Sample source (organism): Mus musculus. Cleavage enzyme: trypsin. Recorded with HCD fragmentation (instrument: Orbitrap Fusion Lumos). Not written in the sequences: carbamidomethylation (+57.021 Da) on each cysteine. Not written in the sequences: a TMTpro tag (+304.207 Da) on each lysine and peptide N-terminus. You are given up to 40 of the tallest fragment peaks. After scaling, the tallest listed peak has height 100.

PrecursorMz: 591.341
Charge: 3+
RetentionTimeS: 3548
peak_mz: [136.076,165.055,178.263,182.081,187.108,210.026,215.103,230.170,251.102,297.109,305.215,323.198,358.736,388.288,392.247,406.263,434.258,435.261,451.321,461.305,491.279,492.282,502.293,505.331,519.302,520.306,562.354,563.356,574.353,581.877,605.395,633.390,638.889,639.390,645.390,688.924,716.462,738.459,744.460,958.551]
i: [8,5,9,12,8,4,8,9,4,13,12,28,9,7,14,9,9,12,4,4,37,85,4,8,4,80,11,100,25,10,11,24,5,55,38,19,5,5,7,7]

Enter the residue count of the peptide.
A total of 10 residues.

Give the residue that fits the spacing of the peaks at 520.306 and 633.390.
The spacing of 113.084 matches leucine or isoleucine (L/I), whose residue mass is 113.084.

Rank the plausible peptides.
  TNIPKDVVDY | 0.99

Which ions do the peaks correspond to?
imm(Y) 136.076 | y1 182.081 | y2 297.109 | whole tag 305.215 | b1 406.263 | b2-H2O 502.293 | b2 520.306 | b5++ 581.877 | a3 605.395 | b3 633.390 | b6++ 639.390 | internal PKD 645.390 | b7++ 688.924 | b8++ 738.459 | internal PKDV 744.460 | internal PKDVVD 958.551

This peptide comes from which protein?
Trifunctional enzyme subunit beta, mitochondrial (Hadhb, Q99JY0), residues 92 to 101.